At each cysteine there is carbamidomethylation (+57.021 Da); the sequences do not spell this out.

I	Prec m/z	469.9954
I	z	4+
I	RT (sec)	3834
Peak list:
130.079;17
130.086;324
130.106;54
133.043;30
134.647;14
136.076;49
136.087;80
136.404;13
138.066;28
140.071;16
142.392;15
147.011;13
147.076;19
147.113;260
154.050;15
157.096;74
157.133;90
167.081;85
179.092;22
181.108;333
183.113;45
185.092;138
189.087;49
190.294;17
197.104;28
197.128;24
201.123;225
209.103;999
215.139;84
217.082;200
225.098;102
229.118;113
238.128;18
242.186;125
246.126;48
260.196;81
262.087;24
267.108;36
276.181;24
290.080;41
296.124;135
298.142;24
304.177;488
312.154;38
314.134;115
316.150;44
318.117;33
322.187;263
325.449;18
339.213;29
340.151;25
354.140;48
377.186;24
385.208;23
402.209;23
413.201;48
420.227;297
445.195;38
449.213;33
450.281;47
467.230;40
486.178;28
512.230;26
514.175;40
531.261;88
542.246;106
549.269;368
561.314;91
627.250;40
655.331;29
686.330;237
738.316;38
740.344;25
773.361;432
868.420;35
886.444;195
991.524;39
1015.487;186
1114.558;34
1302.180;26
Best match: HALKPSEVEISHECLK
Reliability: near certain, 99%
Other candidates: none close
Elemental formula: C81H133N23O26S
Monoisotopic mass: 1875.9513 Da
Precursor mass error: +0.6 ppm
Backbone bonds with an ion: 12 of 15
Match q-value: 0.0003
From protein: Lon protease (lon, P55995)
Species: Helicobacter pylori
Order not fixed by the main ion series: H1-A2, P5-E7
Fragment ions: 130.086 is y1-NH3; 133.043 is Imm-C(cam); 147.113 is y1; 157.096 is int PS-CO; 167.081 is int PS-H2O; 181.108 is a2; 183.113 is int IS-H2O; 185.092 is int PS; 189.087 is int SE-CO; 197.104 is int SH-CO; 201.123 is int IS; 209.103 is b2; 217.082 is int SE; 225.098 is int SH; 229.118 is int EV; 242.186 is y2-H2O; 260.196 is y2; 262.087 is int EC-CO; 267.108 is int HE; 290.080 is int EC; 296.124 is int PSE-H2O; 304.177 is b3-H2O; 314.134 is int PSE; 316.150 is int SEV; 322.187 is b3; 354.140 is int SHE; 413.201 is int PSEV; 420.227 is y3; 445.195 is int SEVE; 450.281 is b4; 514.175 is int SHEC; 531.261 is y4-H2O; 542.246 is int PSEVE; 549.269 is y4; 655.331 is int PSEVEI; 686.330 is y5; 773.361 is y6; 886.444 is y7; 991.524 is b9; 1015.487 is y8; 1114.558 is y9

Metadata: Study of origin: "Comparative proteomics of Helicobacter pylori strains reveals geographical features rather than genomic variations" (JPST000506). Sample conditions: organism: Helicobacter pylori. Enzymatic digestion was performed using trypsin.